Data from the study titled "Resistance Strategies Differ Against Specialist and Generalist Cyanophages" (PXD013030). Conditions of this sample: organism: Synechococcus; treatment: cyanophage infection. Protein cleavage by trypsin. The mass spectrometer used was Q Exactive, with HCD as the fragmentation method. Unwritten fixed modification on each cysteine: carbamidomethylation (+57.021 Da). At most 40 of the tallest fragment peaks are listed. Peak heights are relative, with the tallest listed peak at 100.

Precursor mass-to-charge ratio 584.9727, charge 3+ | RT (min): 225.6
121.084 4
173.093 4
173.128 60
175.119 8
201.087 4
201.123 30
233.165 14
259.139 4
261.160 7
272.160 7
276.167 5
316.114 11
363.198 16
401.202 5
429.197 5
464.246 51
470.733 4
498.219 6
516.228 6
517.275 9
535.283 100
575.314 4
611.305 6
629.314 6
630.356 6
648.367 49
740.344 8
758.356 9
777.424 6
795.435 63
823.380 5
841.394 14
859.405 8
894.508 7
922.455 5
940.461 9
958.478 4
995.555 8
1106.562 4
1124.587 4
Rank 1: SLAEDLETVFLATSTR (firm)
Modifications: none; Formula: C76H125N19O28; Calculated mass: 1751.8941 Da; Precursor mass error: +1.2 ppm; Cleavages seen: 14 of 15; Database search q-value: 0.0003
Annotated peaks: int(AT) at 173.093, a2 at 173.128, y1 at 175.119, int(AE) at 201.087, b2 at 201.123, int(FL-CO) at 233.165, y2-NH3 at 259.139, int(FL) at 261.160, b3 at 272.160, y2 at 276.167, int(AED) at 316.114, y3 at 363.198, b4 at 401.202, int(LAED) at 429.197, y4 at 464.246, b5-H2O at 498.219, b5 at 516.228, y5-H2O at 517.275, y5 at 535.283, b6-H2O at 611.305, b6 at 629.314, y6-H2O at 630.356, y6 at 648.367, b7-H2O at 740.344, b7 at 758.356, y7-H2O at 777.424, y7 at 795.435, b8-H2O at 841.394, b8 at 859.405, y8 at 894.508, b9-H2O at 940.461, b9 at 958.478, y9 at 995.555, y10 at 1124.587